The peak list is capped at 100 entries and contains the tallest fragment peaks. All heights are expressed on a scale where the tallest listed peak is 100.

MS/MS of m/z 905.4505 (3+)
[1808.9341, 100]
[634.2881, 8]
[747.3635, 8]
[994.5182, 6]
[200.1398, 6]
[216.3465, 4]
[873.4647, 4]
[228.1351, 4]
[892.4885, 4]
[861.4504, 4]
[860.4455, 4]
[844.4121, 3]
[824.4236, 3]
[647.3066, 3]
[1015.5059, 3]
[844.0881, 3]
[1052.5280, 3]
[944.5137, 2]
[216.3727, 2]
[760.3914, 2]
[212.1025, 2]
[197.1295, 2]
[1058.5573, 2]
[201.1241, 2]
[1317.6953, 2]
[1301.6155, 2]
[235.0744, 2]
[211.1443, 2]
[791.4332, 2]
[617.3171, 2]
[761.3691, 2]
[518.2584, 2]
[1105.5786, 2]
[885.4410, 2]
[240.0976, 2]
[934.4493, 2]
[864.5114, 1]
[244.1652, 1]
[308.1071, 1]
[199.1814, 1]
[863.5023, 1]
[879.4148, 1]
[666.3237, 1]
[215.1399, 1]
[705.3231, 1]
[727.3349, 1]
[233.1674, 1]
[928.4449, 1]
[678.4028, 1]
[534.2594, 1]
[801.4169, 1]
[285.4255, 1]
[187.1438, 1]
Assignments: y5 at 518.2584 | y6 at 647.3066 | y7 at 760.3914 | y9 at 944.5137 | b8 at 824.4236 | y2-H2O at 200.1398 | y2-NH3 at 201.1241
Sequence: QLDEGAPLPLYEESDIALLENADAK
Chance of being right: 90%
PTMs: none
Formula: C119H188N28O44
Theoretical neutral mass: 2713.3334 Da
Bonds covered: 5 of 24
Source protein: Actin-histidine N-methyltransferase (setd3, Q7SXS7)
Location: 492-516
Precursor neutral mass: 2713.330 Da
Order taken from the database: Q1-L8, P9-I16, A17-L18, N21-K25

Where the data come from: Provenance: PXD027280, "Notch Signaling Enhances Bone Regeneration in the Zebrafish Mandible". In terms of species, the sample is from Danio rerio. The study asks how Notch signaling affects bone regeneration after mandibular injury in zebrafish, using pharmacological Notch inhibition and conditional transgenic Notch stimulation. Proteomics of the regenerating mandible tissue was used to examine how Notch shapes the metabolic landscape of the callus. Conditions of this sample: material: regenerating mandible tissue. The digestion used trypsin. The measurements were made on Q Exactive HF. Peaks come from MaxQuant's processed lists, in which most multiply charged fragments are given as 1+.